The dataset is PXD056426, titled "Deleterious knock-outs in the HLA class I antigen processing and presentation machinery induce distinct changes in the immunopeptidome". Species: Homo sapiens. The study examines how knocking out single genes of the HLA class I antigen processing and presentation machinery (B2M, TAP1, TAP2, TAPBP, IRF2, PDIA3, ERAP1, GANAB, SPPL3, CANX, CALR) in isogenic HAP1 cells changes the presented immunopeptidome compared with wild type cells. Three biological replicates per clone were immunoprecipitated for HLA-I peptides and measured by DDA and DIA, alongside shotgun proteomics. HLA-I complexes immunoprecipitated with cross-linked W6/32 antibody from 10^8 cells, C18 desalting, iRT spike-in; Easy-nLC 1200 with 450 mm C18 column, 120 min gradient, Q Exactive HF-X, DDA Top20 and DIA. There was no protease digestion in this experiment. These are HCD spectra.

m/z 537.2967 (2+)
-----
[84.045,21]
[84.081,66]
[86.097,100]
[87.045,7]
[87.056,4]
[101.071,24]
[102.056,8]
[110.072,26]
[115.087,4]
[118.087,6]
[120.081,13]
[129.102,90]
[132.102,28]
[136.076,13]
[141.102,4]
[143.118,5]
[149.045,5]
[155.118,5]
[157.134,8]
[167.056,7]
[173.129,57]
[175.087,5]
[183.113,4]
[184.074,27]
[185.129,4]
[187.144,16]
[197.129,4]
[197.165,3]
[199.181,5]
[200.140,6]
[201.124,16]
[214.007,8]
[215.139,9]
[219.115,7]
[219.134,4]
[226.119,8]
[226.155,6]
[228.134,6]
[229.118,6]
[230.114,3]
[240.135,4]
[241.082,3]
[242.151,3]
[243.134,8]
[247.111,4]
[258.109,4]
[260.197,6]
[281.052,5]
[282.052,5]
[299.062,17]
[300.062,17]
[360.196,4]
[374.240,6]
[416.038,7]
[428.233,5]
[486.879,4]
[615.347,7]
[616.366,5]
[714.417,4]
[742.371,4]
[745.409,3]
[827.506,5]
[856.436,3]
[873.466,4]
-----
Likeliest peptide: SLQEELNKL
ID confidence: 0.99
Modified residues: none | Molecular formula: C46H80N12O17 | Matched intensity: 46% | Backbone bonds with an ion: 6 of 8 | Protein match: Cell cycle progression protein 1 (CCPG1, Q9ULG6) | Residues: 323-331 | Precursor neutral mass: 1072.579 Da | Order taken from the database: S1-L2, E5-L6
Matched peaks: 84.045: immonium E-H2O; 84.081: immonium K-NH3; 86.097: immonium L/I; 87.056: immonium N; 101.071: immonium Q; 102.056: immonium E; 132.102: y1; 173.129: a2; 183.113: b2-H2O; 201.124: b2; 260.197: y2; 374.240: y3; 428.233: y7-H2O²⁺; 616.366: y5; 745.409: y6; 856.436: y7-NH3; 873.466: y7